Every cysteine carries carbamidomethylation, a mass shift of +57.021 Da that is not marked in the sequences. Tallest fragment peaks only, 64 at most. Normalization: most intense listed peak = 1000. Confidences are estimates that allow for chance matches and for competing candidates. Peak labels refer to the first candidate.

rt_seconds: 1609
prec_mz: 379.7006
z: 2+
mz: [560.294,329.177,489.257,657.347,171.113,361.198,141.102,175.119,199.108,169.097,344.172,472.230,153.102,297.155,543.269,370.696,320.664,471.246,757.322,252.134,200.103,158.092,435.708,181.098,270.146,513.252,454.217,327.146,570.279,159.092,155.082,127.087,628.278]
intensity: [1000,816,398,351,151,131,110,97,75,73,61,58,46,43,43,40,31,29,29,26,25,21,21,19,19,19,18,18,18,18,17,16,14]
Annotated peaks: 175.119 is y1 +R, 361.198 is y2 +W, 489.257 is y3 +Q, 560.294 is y4 +A, 657.347 is y5 +P, 329.177 is y5++, 199.108 is b2 +TP, 270.146 is b3 +A, 158.092 is y1-NH3, 344.172 is y2-NH3, 471.246 is y3-H2O, 472.230 is y3-NH3, 543.269 is y4-NH3, 320.664 is y5-NH3++, 181.098 is b2-H2O, 252.134 is b3-H2O, 171.113 is a2, 370.696 is prec-H2O++, 141.102 is int PA-CO, 169.097 is int PA, 200.103 is int AQ, 297.155 is int PAQ, 159.092 is imm(W)
Matches: {"TPAQWR": 0.99}
Mods: none
Bond coverage: 5 of 5
Protein match: BolA-like protein 1 (BOLA1, Q9Y3E2)
Protein positions: 110-115
Taxon: Homo sapiens
Observed mass: 757.387 Da
Order not fixed by the main ion series: none

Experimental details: Sample origin: Homo sapiens. Enzyme used for proteolysis: trypsin. Tandem mass spectra were obtained by HCD.